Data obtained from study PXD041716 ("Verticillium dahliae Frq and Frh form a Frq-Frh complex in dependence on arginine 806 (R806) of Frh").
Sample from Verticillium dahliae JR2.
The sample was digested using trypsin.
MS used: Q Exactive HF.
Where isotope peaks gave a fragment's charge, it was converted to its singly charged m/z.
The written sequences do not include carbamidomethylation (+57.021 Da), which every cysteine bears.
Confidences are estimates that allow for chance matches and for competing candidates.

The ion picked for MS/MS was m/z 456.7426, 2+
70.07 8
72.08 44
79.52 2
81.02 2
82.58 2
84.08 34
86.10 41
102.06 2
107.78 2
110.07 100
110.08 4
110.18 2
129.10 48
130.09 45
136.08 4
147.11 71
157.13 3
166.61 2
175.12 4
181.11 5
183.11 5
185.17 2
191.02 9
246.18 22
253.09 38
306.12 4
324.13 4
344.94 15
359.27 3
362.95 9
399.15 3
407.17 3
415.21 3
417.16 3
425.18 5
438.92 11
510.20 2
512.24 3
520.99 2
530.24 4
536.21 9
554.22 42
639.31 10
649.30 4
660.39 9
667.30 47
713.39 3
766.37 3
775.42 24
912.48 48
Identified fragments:
- 147.11: y1 +K
- 246.18: y2 +V
- 359.27: y3 +L
- 660.39: y6 +ATE
- 775.42: y7 +D
- 253.09: b2 +HD
- 324.13: b3 +A
- 425.18: b4 +T
- 554.22: b5 +E
- 667.30: b6 +L
- 766.37: b7 +V
- 129.10: y1-H2O
- 130.09: y1-NH3
- 306.12: b3-H2O
- 407.17: b4-H2O
- 536.21: b5-H2O
- 649.30: b6-H2O
- 639.31: a6
- 912.48: p
- 417.16: internal DATE
- 72.08: imm V
- 84.08: imm K-NH3
- 86.10: imm L/I
- 102.06: imm E
- 110.07: imm H
Peptide: HDATELVK, near certain, 99%
Modifications: none
Monoisotopic mass: 911.4712 Da
Precursor mass error: -0.7 ppm
Intensity explained: 86%
Backbone bonds with an ion: 7 of 7
Measured neutral mass: 911.471 Da
Residues the ladder does not order: none